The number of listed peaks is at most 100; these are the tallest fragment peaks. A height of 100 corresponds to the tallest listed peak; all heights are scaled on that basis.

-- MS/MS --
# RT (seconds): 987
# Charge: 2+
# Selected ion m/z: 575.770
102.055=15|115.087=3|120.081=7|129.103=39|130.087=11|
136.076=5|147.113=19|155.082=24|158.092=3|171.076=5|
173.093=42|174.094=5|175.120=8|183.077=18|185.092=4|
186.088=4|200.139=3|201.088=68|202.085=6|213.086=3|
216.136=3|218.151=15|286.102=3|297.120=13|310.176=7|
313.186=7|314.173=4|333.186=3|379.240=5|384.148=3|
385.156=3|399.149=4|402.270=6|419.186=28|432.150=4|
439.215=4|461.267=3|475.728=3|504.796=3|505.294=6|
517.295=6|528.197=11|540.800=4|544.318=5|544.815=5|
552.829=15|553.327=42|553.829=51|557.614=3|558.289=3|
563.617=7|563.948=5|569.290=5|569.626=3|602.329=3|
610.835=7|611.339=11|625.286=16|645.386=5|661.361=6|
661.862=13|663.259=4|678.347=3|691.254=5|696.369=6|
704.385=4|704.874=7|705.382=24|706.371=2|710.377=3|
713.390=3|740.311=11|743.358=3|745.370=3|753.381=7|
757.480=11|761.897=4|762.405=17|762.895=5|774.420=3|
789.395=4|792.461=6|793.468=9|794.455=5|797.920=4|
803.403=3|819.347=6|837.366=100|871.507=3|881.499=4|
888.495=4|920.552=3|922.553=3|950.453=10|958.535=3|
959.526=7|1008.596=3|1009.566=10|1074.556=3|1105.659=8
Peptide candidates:
#1 AEIPDGEEYK, probability 99%
Elemental formula: C50H75N11O20
Calculated mass: 1149.5190 Da
Backbone bonds with an ion: 7 of 9
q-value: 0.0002
Annotated peaks:
- Imm-E, 102.055
- y1-H2O, 129.103
- y1-NH3, 130.087
- Imm-Y, 136.076
- y1, 147.113
- a2, 173.093
- a2 13C, 174.094
- b2-H2O, 183.077
- b2, 201.088
- y2, 310.176
- b3, 314.173
- internal-PDGE, 399.149
- y7^2, 419.186
- y3, 439.215
- y8^2, 475.728
- internal-PDGEE, 528.197
- y5, 625.286
- y6, 740.311
- y7-H2O, 819.347
- y7, 837.366
- y8, 950.453

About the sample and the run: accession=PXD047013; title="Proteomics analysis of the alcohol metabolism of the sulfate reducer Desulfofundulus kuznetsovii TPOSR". Sample source (organism): Desulfofundulus sp. TPOSR. Sample details: strain: TPOSR (DSM 110707); genome: GCF_011393055.1; material: cells; treatment: lactate (20 mM) as electron donor; time: mid-exponential phase. The proteins had been digested by trypsin. Tandem mass spectra were obtained on Orbitrap Exploris 480 by means of HCD fragmentation.